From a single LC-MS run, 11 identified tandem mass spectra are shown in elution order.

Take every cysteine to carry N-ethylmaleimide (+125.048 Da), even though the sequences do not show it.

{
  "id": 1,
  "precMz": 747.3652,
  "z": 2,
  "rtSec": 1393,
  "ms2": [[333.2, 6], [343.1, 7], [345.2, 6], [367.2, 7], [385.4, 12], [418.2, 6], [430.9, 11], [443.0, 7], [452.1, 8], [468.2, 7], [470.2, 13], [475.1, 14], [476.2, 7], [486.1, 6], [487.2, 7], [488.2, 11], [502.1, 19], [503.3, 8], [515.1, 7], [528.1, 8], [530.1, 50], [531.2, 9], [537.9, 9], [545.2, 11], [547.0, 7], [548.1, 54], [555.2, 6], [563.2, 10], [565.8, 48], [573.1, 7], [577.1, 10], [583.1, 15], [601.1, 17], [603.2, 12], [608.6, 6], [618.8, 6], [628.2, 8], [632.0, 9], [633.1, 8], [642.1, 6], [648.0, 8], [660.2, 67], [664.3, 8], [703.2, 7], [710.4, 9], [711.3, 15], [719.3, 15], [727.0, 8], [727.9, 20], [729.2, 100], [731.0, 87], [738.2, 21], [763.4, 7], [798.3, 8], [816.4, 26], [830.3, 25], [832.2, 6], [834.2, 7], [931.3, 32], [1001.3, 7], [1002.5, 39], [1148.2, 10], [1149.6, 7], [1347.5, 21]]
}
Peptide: TENFATVAGQEAQK
Certainty: 0.99
Theoretical neutral mass: 1492.7158 Da
Matched peaks: 660.2 [y6], 1002.5 [y10], 931.3 [y9], 816.4 [b8-H2O], 830.3 [y8], 1347.5 [b13], 738.2 [precursor-H2O++], 475.1 [b4-NH3 or y4], 603.2 [y5], 545.2 [b5-H2O], 563.2 [b5], 664.3 [b6], 834.2 [b8], 1001.3 [b10-H2O]

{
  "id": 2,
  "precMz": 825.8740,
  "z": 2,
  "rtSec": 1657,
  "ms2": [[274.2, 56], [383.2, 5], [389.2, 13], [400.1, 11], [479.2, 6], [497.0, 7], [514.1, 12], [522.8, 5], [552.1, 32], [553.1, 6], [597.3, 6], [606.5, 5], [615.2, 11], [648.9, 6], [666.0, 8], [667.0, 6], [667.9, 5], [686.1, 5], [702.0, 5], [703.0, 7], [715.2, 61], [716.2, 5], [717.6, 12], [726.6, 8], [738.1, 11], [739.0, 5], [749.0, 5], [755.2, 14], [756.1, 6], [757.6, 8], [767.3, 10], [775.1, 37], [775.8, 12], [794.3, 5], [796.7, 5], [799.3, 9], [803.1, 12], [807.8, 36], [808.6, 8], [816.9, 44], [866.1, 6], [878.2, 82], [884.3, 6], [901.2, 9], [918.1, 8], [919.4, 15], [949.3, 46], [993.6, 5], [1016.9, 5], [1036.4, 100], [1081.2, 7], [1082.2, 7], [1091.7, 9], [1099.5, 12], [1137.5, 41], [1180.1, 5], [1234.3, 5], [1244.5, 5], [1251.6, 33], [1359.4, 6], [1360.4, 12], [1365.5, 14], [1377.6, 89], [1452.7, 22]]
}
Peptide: TPSNNTSAYYYDVR
Certainty: 0.99
Theoretical neutral mass: 1649.7322 Da
Matched peaks: 1036.4 [y8], 1377.6 [b12], 878.2 [y6], 715.2 [y5], 274.2 [y2], 949.3 [y7], 816.9 [precursor-H2O++], 1137.5 [y9], 775.1 [y13++], 1251.6 [y10], 552.1 [y4], 1452.7 [y12], 919.4 [b9-NH3], 755.2 [b8-H2O], 1365.5 [y11], 389.2 [y3], 1099.5 [b10], 514.1 [b5], 1360.4 [b12-NH3], 400.1 [b4], 615.2 [b6], 497.0 [b5-NH3], 1359.4 [b12-H2O], 597.3 [b6-H2O], 756.1 [b8-H2O M+1], 553.1 [y4 M+1], 716.2 [y5 M+1], 1244.5 [b11-H2O], 383.2 [b4-NH3]

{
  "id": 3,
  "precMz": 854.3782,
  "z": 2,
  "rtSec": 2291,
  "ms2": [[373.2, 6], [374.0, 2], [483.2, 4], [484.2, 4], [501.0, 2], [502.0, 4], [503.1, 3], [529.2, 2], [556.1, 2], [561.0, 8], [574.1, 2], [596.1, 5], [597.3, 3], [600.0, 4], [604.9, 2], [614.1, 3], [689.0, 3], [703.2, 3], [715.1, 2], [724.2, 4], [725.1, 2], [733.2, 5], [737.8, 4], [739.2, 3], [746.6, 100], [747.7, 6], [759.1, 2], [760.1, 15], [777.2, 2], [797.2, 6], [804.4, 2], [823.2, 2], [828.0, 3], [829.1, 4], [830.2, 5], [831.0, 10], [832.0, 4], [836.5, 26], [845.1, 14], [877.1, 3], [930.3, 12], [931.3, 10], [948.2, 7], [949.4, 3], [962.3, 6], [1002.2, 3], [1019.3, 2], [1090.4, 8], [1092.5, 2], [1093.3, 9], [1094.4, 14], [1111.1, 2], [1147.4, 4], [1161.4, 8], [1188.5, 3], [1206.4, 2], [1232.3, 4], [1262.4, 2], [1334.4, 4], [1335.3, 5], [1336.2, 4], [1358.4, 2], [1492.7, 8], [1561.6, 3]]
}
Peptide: NTPYAAQMAAQDCAK
Certainty: 0.99
Theoretical neutral mass: 1706.7392 Da
Matched peaks: 746.6 [y13++], 760.1 [y6], 845.1 [precursor-H2O++], 930.3 [b9-H2O], 831.0 [y7], 1090.4 [y9], 1161.4 [y10], 561.0 [y4], 1492.7 [y13], 948.2 [b9], 797.2 [y14++], 962.3 [y8], 1232.3 [y11], 600.0 [b6-H2O], 832.0 [y7 M+1], 1147.4 [b11], 949.4 [b9 M+1], 1561.6 [b14], 1002.2 [b10-NH3], 877.1 [b8], 529.2 [b5-H2O], 1262.4 [b12], 1019.3 [b10]

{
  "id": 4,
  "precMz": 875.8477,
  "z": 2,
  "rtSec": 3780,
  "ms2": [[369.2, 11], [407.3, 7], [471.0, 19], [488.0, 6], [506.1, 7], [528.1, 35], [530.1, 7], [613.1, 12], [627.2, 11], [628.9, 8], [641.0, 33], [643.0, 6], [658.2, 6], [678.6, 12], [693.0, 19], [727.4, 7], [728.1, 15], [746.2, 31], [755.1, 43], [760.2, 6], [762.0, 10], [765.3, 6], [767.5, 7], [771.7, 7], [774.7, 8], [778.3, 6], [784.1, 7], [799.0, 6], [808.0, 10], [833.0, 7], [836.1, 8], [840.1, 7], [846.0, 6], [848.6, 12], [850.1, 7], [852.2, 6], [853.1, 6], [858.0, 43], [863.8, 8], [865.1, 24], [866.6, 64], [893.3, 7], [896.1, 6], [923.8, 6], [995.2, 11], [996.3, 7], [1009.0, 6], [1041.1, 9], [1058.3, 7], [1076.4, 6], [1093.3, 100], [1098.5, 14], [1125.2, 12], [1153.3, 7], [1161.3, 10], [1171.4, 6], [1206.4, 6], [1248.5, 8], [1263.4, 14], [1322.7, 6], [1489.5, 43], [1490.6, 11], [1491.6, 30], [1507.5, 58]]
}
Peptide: QMCGLCGDYNGDPK
Certainty: 0.99
Theoretical neutral mass: 1749.6797 Da
Matched peaks: 1093.3 [y9], 866.6 [precursor-H2O++], 1507.5 [b12], 1489.5 [b12-H2O], 528.1 [b4-NH3], 641.0 [b5-NH3], 746.2 [y12++], 1491.6 [y12], 865.1 [y8], 693.0 [y6], 471.0 [b3-NH3], 1263.4 [y11], 1490.6 [b12-H2O M+1], 808.0 [y7], 1041.1 [b8-NH3], 1058.3 [b8], 530.1 [y5], 1076.4 [y9-NH3], 1206.4 [y10], 488.0 [b3], 658.2 [b5]

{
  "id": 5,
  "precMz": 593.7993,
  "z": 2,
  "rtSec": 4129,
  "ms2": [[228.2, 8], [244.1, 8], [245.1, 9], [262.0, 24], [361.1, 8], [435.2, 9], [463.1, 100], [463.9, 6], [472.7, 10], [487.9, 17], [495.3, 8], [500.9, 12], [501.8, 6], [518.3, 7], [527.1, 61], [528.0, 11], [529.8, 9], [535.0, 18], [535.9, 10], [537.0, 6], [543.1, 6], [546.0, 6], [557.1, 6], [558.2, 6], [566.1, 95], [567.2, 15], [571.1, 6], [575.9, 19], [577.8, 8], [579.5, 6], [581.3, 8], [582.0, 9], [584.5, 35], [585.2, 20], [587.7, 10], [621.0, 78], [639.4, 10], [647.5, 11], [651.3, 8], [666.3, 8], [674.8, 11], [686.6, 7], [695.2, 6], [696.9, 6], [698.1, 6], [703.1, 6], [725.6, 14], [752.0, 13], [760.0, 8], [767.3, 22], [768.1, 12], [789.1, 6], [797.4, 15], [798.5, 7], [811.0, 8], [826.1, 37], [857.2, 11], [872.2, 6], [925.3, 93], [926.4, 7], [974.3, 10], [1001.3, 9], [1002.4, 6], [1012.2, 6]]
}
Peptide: HIALMPYVQD
Certainty: 0.95
Theoretical neutral mass: 1185.5852 Da
Matched peaks: 463.1 [b8++], 566.1 [b5], 925.3 [b8], 621.0 [y5], 527.1 [b9++], 826.1 [b7], 584.5 [precursor-H2O++], 262.0 [y2], 567.2 [b5 M+1], 752.0 [y6], 435.2 [b4], 361.1 [y3], 926.4 [b8 M+1]

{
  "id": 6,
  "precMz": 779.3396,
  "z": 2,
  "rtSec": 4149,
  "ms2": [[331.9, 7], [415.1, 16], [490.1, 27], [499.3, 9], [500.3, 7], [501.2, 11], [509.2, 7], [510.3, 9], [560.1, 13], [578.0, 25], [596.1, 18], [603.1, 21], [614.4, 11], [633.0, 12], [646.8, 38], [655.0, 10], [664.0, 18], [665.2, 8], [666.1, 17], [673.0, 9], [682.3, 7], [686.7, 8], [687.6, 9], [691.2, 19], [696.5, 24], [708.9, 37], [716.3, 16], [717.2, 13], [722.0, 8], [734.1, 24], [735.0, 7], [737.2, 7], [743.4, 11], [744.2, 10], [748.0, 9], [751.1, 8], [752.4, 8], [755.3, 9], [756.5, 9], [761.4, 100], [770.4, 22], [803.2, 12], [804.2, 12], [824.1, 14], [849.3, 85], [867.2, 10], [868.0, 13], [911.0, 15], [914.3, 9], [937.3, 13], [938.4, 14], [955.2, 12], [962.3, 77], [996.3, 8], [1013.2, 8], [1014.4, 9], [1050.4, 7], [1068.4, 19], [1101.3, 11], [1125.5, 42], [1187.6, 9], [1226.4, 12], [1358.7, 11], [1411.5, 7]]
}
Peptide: DDTTYIDMLNDGGK
Certainty: 0.99
Theoretical neutral mass: 1556.6665 Da
Matched peaks: 849.3 [y8], 962.3 [y9], 1125.5 [y10], 708.9 [b6], 490.1 [y5], 578.0 [b5-H2O], 734.1 [y7], 770.4 [precursor-H2O++], 603.1 [y6], 1068.4 [b9], 691.2 [b6-H2O], 596.1 [b5], 415.1 [b4-H2O], 824.1 [b7], 937.3 [b8-H2O], 1226.4 [y11], 955.2 [b8], 722.0 [y13++], 331.9 [b3], 1411.5 [b13], 1050.4 [b9-H2O], 735.0 [y7 M+1]

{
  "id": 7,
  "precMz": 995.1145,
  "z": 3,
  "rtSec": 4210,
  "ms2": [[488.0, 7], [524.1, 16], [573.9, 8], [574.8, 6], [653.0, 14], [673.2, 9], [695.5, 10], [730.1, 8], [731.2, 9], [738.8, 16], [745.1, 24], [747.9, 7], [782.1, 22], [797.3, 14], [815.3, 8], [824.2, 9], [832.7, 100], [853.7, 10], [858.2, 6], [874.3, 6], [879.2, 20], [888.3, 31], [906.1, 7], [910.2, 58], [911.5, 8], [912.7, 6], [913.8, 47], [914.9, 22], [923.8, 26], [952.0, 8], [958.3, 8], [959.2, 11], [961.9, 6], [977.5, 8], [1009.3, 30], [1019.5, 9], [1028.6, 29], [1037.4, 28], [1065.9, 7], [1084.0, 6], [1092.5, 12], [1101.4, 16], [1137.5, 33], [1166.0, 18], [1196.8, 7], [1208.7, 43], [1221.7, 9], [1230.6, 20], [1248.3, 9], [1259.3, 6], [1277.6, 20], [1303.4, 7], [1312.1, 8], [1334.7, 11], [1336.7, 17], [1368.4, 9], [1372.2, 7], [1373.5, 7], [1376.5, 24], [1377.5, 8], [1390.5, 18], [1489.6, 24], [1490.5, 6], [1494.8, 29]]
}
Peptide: WEGDGNGHCPVLVGTQAQVQEEYEGR
Certainty: 0.99
Theoretical neutral mass: 2982.3202 Da
Matched peaks: 832.7 [y22+++], 910.2 [y7], 1208.7 [y10], 1137.5 [y9], 888.3 [b16++], 1009.3 [y8], 1494.8 [y13], 1028.6 [b19-H2O++], 1037.4 [b19++], 923.8 [b17++], 1376.5 [b24++], 745.1 [b13++], 1489.6 [b13], 782.1 [y6], 1277.6 [b11], 1230.6 [b22++], 1166.0 [b21++], 1390.5 [b12], 1336.7 [y11], 1101.4 [b20++], 524.1 [y4], 738.8 [y13-H2O++], 797.3 [y14++], 653.0 [y5], 1092.5 [b20-H2O++], 1334.7 [y24++], 1248.3 [y22++], 1221.7 [b22-H2O++], 824.2 [b15++], 815.3 [b15-H2O++], 1312.1 [b23++], 952.0 [y17++], 488.0 [b4], 1065.9 [y18++], 1373.5 [b12-NH3], 747.9 [y13++], 1259.3 [b11-H2O], 1490.5 [b13 M+1]

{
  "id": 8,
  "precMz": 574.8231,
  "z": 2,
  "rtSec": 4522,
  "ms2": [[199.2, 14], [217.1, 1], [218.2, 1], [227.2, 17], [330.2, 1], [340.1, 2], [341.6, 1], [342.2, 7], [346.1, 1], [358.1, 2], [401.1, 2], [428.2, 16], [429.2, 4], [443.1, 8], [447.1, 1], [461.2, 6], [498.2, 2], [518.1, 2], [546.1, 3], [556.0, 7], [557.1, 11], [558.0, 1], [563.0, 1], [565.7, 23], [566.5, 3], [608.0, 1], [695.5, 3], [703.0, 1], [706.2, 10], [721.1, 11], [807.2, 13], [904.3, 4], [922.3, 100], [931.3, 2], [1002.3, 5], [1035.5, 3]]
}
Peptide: IIDTMFPIAK
Certainty: 0.99
Theoretical neutral mass: 1147.6311 Da
Matched peaks: 922.3 [y8], 565.7 [precursor-H2O++], 227.2 [b2], 428.2 [y4], 199.2 [a2], 807.2 [y7], 557.1 [b5-NH3 or y5-H2O], 721.1 [b6], 706.2 [y6], 443.1 [b4], 556.0 [b5-H2O], 342.2 [b3], 1002.3 [b9], 429.2 [y4 M+1], 904.3 [y8-H2O], 1035.5 [y9], 546.1 [a5], 931.3 [b8]

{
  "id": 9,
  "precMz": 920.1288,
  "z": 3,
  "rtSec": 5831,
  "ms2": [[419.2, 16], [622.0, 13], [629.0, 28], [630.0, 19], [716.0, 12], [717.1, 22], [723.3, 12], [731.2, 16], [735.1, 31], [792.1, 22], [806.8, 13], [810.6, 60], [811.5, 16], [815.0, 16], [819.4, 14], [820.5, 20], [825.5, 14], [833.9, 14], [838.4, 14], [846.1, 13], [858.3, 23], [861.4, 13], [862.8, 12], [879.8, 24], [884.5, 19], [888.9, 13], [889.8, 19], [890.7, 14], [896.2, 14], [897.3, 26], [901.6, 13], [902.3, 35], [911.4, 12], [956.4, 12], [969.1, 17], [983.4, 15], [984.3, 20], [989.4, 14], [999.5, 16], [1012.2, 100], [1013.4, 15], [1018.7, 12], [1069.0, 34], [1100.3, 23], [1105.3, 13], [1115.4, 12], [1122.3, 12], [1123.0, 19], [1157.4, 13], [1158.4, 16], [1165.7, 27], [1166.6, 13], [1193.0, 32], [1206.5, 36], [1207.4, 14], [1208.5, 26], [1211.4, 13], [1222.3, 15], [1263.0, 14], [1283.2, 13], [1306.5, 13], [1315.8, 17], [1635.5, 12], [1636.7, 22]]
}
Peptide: GQLEGHLGPETPLAMDRFPYMALSK
Certainty: 0.99
Theoretical neutral mass: 2757.3618 Da
Matched peaks: 1012.2 [y18++], 1206.5 [b22++], 902.3 [b17++], 1069.0 [y19++], 735.1 [b7], 792.1 [b8], 820.5 [y14++ or y22+++], 984.3 [y17++], 1263.0 [b23++], 1306.5 [b24++], 622.0 [b6], 1105.3 [b20++], 956.4 [y8]

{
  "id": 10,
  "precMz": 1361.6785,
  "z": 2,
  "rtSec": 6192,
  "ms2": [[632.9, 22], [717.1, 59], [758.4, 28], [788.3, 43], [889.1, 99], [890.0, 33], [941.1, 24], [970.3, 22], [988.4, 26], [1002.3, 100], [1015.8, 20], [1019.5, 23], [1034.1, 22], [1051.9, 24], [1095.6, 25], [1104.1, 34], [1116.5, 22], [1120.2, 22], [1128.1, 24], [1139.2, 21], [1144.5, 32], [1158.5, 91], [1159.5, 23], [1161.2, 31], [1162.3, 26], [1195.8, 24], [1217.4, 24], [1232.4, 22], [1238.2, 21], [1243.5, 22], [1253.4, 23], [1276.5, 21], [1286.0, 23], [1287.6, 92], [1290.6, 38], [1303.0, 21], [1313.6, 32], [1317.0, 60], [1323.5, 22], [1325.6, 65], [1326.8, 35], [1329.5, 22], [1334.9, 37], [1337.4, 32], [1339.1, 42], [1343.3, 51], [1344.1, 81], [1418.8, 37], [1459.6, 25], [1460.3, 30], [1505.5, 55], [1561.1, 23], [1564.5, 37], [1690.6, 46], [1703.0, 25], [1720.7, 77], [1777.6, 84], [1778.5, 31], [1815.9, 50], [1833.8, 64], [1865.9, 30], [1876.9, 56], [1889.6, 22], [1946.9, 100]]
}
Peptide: DDTIAIFGSNQTTAEGVITANQTLNK
Certainty: 0.99
Theoretical neutral mass: 2721.3457 Da
Matched peaks: 1002.3 [y9], 1946.9 [y19], 889.1 [y8], 1287.6 [y12], 1158.5 [y11], 1720.7 [b17], 1833.8 [b18], 717.1 [y6], 788.3 [y7], 1564.5 [b15], 1104.1 [y21++], 890.0 [y8 M+1], 1144.5 [b11-H2O], 758.4 [b7-H2O], 1459.6 [y14], 1159.5 [y11 M+1], 1889.6 [y18], 1034.1 [b10]

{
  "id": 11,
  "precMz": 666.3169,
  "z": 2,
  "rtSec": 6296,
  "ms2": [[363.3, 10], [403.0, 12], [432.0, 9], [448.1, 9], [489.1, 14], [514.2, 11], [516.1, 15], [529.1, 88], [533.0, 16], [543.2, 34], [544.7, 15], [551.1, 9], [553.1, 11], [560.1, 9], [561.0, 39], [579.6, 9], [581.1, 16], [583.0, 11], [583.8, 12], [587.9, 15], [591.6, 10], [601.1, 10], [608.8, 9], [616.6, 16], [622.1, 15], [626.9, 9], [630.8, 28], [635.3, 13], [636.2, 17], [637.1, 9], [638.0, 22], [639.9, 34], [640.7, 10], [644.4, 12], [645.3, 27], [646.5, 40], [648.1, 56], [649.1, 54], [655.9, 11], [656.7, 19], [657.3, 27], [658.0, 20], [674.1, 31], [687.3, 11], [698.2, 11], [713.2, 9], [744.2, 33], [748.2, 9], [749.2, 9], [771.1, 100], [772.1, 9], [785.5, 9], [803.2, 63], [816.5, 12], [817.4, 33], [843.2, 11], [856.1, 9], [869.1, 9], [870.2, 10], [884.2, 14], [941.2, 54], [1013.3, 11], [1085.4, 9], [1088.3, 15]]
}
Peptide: DGAFGLIEPEFH
Certainty: 0.99
Theoretical neutral mass: 1330.6194 Da
Matched peaks: 771.1 [y6], 529.1 [y4], 803.2 [b8], 941.2 [y8], 561.0 [b6], 674.1 [b7], 657.3 [precursor-H2O++], 658.0 [y5], 1088.3 [y9], 544.7 [y9++], 884.2 [y7], 448.1 [b5], 608.8 [y11++], 772.1 [y6 M+1], 432.0 [y3]

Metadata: Cleaved with trypsin. Fragmentation by CID; spectra measured on Orbitrap Fusion Lumos. Fragment masses are of low resolution, good to about 0.5 m/z.